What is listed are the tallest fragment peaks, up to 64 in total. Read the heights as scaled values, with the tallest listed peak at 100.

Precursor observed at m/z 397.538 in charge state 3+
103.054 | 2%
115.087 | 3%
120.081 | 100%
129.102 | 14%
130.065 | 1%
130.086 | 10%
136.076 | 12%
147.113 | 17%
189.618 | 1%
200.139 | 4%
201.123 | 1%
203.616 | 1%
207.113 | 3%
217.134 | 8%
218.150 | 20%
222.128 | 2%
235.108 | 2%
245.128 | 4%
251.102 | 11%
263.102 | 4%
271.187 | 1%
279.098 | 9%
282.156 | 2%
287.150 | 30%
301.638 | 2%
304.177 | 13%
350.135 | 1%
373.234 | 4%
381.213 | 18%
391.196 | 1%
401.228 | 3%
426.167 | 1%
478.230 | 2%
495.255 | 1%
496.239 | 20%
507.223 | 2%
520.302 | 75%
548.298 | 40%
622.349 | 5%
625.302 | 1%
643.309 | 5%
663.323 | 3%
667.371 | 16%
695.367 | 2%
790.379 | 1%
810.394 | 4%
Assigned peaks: {"F immonium": 120.08, "a4": 520.30, "b4": 548.30, "b2-NH3": 287.15, "y4": 496.24, "y2": 218.15, "y3": 381.21, "y1": 147.11, "a5": 667.37, "y1-H2O": 129.10, "b2": 304.18, "Y immonium": 136.08, "internal N[Deamidated]Y-CO": 251.10, "y1-NH3": 130.09, "internal N[Deamidated]Y": 279.10, "internal PF-CO": 217.13, "y5": 643.31, "a3": 373.23, "y2-H2O": 200.14, "internal FN[Deamidated]": 263.10, "internal PF": 245.13, "b6": 810.39, "b3": 401.23, "internal YA-CO": 207.11, "b5": 695.37, "b7-H2O++": 478.23, "internal YA": 235.11, "internal PFFN[Deamidated]": 507.22, "internal FN[Deamidated]Y": 426.17, "internal N[Deamidated]YA": 350.14, "y6": 790.38, "y2-NH3": 201.12}
Likeliest peptide: FRPFFN[Deamidated]YAK 0.99
Formula: C60H79N13O13 | Calculated monoisotopic mass: 1189.5920 Da | Bond coverage: 7 of 8 | Precursor neutral mass: 1189.592 Da

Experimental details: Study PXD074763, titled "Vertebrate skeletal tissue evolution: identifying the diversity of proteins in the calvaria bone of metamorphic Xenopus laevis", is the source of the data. Species: Xenopus laevis. Stage NF60 calvaria cleaned with collagenase/trypsin and dried, chondroitinase-treated, then extracted sequentially with 4 M guanidine (E1) and 0.5 M EDTA (E2). SP3 cleanup and trypsin digestion, reversed-phase nanoLC on UltiMate 3000 with Q Exactive HF-X, HCD. Conditions of this sample: material: calvaria bone (frontoparietal); time: stage NF60 (metamorphic tadpole). Digestion enzyme: trypsin. Data acquired on Q Exactive HF-X. Multiply charged fragments may be listed at their singly charged m/z, since the data were charge-deconvoluted.